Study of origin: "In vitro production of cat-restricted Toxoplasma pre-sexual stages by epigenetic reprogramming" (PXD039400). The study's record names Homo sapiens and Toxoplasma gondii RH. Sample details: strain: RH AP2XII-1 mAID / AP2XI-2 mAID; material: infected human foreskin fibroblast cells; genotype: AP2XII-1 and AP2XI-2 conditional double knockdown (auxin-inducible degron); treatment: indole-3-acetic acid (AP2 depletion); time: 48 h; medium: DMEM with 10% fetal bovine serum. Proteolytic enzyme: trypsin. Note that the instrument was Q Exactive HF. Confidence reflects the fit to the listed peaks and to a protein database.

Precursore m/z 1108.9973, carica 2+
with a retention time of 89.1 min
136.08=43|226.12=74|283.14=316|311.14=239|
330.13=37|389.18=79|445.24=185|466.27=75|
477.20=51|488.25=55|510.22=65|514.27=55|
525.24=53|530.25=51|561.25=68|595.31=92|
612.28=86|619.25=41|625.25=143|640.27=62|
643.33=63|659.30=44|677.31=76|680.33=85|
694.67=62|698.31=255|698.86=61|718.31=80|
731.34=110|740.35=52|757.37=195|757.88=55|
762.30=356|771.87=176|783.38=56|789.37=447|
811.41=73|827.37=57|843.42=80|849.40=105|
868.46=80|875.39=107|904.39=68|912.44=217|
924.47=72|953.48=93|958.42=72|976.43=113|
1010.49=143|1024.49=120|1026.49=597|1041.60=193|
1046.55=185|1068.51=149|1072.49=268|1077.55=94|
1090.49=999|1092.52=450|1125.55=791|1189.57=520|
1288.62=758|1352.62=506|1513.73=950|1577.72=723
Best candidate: YFVDDPQYVNTLHDSM(ox)EK [99%]
PTMs: oxidation on M16; Formula: C98H141N23O34S; Calculated monoisotopic mass: 2215.9732 Da; Explained intensity: 73%; Bonds covered: 12 of 17; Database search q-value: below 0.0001; Neutral mass: 2215.980 Da
Peak labels:
ion	m/z
y(9)	1090.49
y(13)-64	1513.73
y(10)-64	1125.55
y(11)-64	1288.62
y(13)	1577.72
y(9)-64	1026.49
y(10)	1189.57
y(11)	1352.62
y(13)^2	789.37
y(6)	762.30
a(2)	283.14
y(9)-18	1072.49
y(6)-64	698.31
b(2)	311.14
y(8)-64	912.44
y(13)-64^2	757.37
y(5)	625.25
y(8)	976.43
y(7)	875.39
int. PQY	389.18
int. PQ	226.12
y(8)-18	958.42
y(15)^2	904.39
y(5)-64	561.25
y(4)	510.22
b(5)	640.27
int. PQYV	488.25
b(4)	525.24
int. FVDD	477.20
imm(Y)	136.08
int. VDD	330.13